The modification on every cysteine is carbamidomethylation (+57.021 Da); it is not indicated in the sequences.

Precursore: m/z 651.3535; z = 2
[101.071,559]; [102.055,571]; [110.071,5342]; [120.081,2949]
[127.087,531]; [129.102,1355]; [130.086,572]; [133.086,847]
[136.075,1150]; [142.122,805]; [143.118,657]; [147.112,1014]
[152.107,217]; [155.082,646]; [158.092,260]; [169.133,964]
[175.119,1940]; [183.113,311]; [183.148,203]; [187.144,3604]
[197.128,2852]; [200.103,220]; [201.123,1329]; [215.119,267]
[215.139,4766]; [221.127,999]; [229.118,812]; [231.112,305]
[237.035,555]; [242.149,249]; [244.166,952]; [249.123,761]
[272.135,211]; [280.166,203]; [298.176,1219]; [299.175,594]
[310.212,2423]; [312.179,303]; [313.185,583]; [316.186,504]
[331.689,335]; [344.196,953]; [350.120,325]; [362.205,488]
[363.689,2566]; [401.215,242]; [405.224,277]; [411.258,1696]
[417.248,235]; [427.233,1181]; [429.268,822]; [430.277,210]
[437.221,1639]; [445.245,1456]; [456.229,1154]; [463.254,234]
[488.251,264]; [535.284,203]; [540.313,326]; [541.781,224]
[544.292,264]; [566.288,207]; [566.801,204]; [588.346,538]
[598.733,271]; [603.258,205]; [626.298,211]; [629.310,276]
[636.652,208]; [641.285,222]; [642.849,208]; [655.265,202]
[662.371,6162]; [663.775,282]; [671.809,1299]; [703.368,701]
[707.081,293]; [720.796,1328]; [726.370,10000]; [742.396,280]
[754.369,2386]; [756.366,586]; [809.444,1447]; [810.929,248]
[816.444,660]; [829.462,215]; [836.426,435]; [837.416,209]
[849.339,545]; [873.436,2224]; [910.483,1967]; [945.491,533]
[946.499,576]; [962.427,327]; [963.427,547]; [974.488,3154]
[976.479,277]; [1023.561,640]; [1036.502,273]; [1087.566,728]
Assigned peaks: [(726.370, "y6"), (662.371, "y6-CH4SO"), (110.071, "imm H"), (215.139, "b2"), (187.144, "a2"), (974.488, "y8"), (120.081, "imm F"), (197.128, "b2-H2O"), (363.689, "y6^2+"), (310.212, "b3-H2O"), (873.436, "y7"), (910.483, "y8-CH4SO"), (175.119, "y1"), (411.258, "b4-H2O"), (437.221, "y7^2+"), (809.444, "y7-CH4SO"), (298.176, "internal TIT-H2O"), (221.127, "internal TF-CO"), (344.196, "internal ITF-H2O"), (429.268, "b4"), (249.123, "internal TF"), (1087.566, "y9"), (316.186, "internal TIT"), (362.205, "internal ITF"), (331.689, "y6-CH4SO^2+"), (231.112, "internal TF-H2O"), (312.179, "y2"), (405.224, "y7-CH4SO^2+"), (629.310, "y5"), (544.292, "y9^2+"), (158.092, "y1-NH3"), (463.254, "internal TITF"), (642.849, "precursor-NH3^2+"), (535.284, "y9-H2O^2+")]
Putative peptide: LTITFPAM[+15.9949]VHR (0.99)
Mods: oxidation on M8
Elemental formula: C59H96N16O15S
Bonds covered: 7 of 10
Protein: DNA-directed RNA polymerase I subunit RPA1 (POLR1A, O95602)
Position in protein: 223-233
Observed mass: 1300.692 Da

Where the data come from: Taxonomy: Homo sapiens. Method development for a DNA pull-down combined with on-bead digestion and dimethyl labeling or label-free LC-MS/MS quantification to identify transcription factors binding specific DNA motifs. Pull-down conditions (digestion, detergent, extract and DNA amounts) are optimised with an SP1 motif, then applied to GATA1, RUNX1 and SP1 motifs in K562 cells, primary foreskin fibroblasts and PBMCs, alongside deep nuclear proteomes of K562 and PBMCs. Sample conditions: method: label-free. Enzymatic digestion was performed using trypsin. Fragmented using HCD.